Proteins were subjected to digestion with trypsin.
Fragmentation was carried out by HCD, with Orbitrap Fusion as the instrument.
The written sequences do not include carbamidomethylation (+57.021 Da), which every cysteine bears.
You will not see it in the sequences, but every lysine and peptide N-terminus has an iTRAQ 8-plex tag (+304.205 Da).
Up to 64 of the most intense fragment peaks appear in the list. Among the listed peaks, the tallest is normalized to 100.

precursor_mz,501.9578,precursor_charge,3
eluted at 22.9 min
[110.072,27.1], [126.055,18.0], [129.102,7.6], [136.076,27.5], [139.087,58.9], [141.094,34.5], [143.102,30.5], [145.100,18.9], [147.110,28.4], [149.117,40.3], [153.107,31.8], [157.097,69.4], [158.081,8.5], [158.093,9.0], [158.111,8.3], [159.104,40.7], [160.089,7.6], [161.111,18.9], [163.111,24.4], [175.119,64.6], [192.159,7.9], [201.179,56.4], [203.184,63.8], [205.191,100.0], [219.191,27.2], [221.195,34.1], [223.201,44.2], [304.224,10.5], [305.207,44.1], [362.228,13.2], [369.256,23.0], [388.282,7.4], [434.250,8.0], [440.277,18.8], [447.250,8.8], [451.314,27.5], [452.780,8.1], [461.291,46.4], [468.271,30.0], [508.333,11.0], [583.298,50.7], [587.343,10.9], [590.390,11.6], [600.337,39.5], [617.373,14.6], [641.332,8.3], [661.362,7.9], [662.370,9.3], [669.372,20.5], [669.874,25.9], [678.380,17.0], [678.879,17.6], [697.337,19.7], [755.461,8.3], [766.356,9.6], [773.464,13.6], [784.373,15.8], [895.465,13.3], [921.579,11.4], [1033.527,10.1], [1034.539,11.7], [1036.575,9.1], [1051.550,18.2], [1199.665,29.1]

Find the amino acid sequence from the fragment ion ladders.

Precursor (3+) at m/z 501.9578: neutral mass 1502.852 Da.

b series (read from the N-terminus; start 1.007, a proton):
b1 468.271: +467.264 = Y with the terminal +304.21
b2 583.298: +115.027 = D
b(n) 697.337: +114.039 = maybe N, or G + G
b(n) 784.373: +87.036 = S
Between the last b ion and the whole peptide (MH+ - H2O): 701.48 = a gap (residues unknown)

Sequence with mass gaps: YD{114.039}S{701.48}.

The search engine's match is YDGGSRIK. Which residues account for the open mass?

114.039 = GG (calculated 114.043)
701.48 = RIK[+304.2054] (calculated 701.485)
Calculated mass 1502.867 Da; observed 1502.852 Da.

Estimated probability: 0.95
Peak identities: y1 451.314; y6 921.579; y6++ 461.291; b1 468.271; b2 583.298; b4 697.337; b5 784.373; y6-NH3++ 452.780; b5-H2O 766.356; a1 440.277; Imm-Y 136.076